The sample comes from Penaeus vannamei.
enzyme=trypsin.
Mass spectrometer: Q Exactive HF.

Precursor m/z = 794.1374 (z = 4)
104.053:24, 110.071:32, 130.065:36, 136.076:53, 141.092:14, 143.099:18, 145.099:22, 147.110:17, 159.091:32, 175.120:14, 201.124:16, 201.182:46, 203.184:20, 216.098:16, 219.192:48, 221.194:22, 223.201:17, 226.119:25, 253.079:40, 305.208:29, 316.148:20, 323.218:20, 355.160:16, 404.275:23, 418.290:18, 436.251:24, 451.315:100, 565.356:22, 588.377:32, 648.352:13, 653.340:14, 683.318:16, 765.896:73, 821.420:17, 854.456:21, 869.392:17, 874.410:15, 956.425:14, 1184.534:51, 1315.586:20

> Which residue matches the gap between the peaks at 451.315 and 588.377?
For a gap of 137.062, the match is histidine (H), with residue mass 137.059.

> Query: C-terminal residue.
Lysine, i.e. K.

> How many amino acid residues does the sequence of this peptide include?
Residue count: 21.

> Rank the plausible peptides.
(itraq8)-MC(cam)SWSLDMLSQPQESMELQHK(itraq8)
Est. probability: 99%
Close rivals: nothing close

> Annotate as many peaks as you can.
imm(M) 104.053; imm(H) 110.071; imm(W) 159.091; internal-SL 201.124; internal-SQ 216.098; internal-QP 226.119; internal-SLD 316.148; internal-PQE 355.160; b1+ 436.251; y1+ 451.315; y2+ 588.377; y8++ 653.340; b3+ 683.318; y10++ 765.896; y11-NH3++ 821.420; b4+ 869.392; b5+ 956.425; b7+ 1184.534; b8+ 1315.586

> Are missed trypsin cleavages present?
Count: 0.